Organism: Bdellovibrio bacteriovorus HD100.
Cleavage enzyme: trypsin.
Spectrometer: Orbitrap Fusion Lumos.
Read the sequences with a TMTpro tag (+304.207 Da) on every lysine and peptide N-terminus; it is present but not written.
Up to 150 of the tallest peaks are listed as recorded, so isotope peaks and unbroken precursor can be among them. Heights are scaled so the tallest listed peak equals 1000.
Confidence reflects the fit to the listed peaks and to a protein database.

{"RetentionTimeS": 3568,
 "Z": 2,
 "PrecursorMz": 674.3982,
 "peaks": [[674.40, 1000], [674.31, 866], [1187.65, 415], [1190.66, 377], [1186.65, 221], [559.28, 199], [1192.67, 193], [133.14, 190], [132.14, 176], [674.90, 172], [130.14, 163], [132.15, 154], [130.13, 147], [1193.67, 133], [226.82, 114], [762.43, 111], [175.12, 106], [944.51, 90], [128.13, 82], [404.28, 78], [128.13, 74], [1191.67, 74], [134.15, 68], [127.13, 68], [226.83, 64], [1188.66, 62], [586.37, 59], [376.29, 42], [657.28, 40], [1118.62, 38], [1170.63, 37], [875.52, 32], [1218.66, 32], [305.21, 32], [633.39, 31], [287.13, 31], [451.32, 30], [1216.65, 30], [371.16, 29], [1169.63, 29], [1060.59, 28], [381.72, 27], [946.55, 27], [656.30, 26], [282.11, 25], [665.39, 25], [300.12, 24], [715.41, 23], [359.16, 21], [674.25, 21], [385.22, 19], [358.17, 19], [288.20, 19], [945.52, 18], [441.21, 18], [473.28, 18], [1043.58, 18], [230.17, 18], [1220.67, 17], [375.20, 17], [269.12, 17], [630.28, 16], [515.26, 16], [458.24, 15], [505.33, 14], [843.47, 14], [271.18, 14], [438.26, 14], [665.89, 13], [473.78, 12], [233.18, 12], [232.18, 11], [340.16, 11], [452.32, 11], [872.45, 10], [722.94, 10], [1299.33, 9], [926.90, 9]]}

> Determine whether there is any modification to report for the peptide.
No, none.

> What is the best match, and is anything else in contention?
VTQEIANIR
ID confidence: 0.99

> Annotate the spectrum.
127.13 is reporter ion | 128.13 is reporter ion | 128.13 is reporter ion | 130.13 is reporter ion | 130.14 is reporter ion | 132.14 is reporter ion | 132.15 is reporter ion | 133.14 is reporter ion | 134.15 is reporter ion | 175.12 is y1+ | 271.18 is y2-NH3+ | 288.20 is y2+ | 305.21 is cleaved tag | 359.16 is internal TQE | 376.29 is a1+ | 385.22 is y3-NH3+ | 404.28 is b1+ | 473.28 is y4+ | 505.33 is b2+ | 586.37 is y5+ | 633.39 is b3+ | 665.39 is precursor-H2O++ | 665.89 is precursor-NH3++ | 674.40 is precursor++ | 674.90 is precursor++ isotope | 715.41 is y6+ | 762.43 is b4+ | 843.47 is y7+ | 875.52 is b5+ | 944.51 is y8+ | 945.52 is y8+ isotope | 946.55 is b6+ | 1060.59 is b7+

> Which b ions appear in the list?
b1, b2, b3, b4, b5, b6 and b7.

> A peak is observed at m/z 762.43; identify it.
The peak at m/z 762.43 comes from b4+, that is, the first 4 residues (VTQE), charge 1+.

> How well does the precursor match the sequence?
Calculated m/z: 674.3994; error: -1.8 ppm.